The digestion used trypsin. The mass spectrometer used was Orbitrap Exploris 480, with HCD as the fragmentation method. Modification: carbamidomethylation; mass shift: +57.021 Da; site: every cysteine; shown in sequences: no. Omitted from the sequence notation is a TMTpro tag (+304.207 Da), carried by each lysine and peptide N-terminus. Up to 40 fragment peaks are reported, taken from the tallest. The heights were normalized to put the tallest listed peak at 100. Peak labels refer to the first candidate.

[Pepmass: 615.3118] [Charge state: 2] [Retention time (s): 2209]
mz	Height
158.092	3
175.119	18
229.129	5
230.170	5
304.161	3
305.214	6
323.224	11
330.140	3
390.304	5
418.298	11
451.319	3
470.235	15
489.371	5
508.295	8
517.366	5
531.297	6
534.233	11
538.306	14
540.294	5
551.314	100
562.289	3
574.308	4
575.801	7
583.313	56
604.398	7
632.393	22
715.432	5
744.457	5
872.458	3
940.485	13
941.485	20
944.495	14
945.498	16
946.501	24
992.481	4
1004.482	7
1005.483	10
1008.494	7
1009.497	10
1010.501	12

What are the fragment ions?
175.119  y1
304.161  y2
418.298  b1
517.366  b2
632.393  b3
158.092  y1-NH3
534.233  y4-CH4SO
715.432  b4-CH4SO
390.304  a1
489.371  a2
604.398  a3
583.313  precursor-CH4SO^2
305.214  cleaved tag

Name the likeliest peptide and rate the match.
#1 LVDM(ox)M(ox)ER | 0.99

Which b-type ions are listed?
b1, b2 and b3.

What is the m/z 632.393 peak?
The signal at m/z 632.393 corresponds to b3, namely the first 3 residues (LVD), charge 1+.